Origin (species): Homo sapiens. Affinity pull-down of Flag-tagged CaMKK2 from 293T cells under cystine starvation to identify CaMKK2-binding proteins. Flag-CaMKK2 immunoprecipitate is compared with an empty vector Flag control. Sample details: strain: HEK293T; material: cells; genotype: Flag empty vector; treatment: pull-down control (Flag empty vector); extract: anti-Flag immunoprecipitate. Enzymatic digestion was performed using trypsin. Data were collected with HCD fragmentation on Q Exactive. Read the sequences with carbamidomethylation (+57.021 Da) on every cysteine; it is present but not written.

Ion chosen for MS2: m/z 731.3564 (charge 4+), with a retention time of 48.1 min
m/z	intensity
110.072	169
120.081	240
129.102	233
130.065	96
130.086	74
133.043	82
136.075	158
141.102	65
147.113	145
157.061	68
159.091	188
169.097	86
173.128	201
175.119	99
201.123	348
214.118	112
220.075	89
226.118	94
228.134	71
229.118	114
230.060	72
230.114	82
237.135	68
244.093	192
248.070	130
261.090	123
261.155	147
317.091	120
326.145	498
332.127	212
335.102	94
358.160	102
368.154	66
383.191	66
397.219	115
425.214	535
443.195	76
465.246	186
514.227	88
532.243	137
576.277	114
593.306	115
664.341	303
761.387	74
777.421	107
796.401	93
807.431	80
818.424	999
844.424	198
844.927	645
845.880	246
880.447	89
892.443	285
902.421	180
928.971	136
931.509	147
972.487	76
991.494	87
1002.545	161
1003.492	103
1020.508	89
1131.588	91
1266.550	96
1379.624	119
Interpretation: STHVPVGEDQVQHM[+15.9949]ELVQDLAQGFNK (0.90)
PTMs: oxidation on M14
Molecular formula: C125H196N36O43S
Share of listed intensity explained: 38%
Bond coverage: 12 of 25
From protein: Tryptophan--tRNA ligase, mitochondrial (WARS2, Q9UGM6)
Protein's organism: Homo sapiens
Precursor neutral mass: 2921.396 Da
Order not shown by the fragments: S1-H3, P5-E15, G23-F24
Fragment assignments:
147.113 → y1
261.155 → y2
465.246 → y4
593.306 → y5
664.341 → y6
777.421 → y7
892.443 → y8
1020.508 → y9
326.145 → b3
425.214 → b4
845.880 → b15(2+)
902.421 → b16(2+)
129.102 → y1-H2O
130.086 → y1-NH3
576.277 → y5-NH3
1003.492 → y9-NH3
397.219 → a4
383.191 → int(PVGE)
110.072 → imm. H
120.081 → imm. F